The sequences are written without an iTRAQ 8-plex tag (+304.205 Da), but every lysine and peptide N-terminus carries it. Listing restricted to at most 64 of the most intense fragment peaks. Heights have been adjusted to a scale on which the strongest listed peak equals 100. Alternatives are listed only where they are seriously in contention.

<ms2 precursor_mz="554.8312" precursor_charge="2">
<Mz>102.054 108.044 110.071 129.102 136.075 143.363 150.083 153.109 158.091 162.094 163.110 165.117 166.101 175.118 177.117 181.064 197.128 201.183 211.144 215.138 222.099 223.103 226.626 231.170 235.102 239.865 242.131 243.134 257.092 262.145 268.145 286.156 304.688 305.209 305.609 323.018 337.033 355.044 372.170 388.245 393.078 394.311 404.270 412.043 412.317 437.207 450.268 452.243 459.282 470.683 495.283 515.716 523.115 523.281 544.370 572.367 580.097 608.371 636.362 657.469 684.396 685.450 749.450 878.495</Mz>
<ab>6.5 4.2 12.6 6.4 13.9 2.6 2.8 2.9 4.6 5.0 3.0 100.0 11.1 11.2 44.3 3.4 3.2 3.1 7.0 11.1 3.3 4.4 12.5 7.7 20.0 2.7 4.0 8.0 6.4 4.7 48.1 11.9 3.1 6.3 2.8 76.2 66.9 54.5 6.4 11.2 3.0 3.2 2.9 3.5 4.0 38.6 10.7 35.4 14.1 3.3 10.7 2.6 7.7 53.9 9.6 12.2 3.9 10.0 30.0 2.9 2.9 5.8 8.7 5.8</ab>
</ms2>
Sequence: M(ox)AIIELV, probability 98%
Modified residues: oxidation on M1
Elemental formula: C43[13C]7H89N10[15N]O14S
Calculated mass: 1107.6516 Da
Error: -3.4 ppm
Source protein: Large ribosomal subunit protein bL17c (PTTT1_LOCUS1929, A0A8J9SMA6)
Protein positions: 110-116
Species: Phaeodactylum tricornutum
Neutral mass: 1107.648 Da
Residues the ladder does not order: L6-V7
Annotation:
* 102.054 = Imm-E
* 231.170 = y2
* 305.209 = whole tag
* 452.243 = b1
* 459.282 = b2-CH4SO
* 495.283 = a2
* 523.281 = b2
* 572.367 = b3-CH4SO
* 608.371 = a3
* 636.362 = b3
* 685.450 = b4-CH4SO
* 749.450 = b4
* 878.495 = b5

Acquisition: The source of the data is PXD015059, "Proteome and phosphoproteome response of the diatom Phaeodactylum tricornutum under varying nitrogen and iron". The sample analysed here came from Phaeodactylum tricornutum. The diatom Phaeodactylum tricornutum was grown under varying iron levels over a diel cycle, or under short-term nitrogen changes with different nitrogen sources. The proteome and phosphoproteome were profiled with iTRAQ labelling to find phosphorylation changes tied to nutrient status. Sample details: material: cells. The peptides result from digestion with trypsin. The instrument in this experiment was LTQ Orbitrap Velos.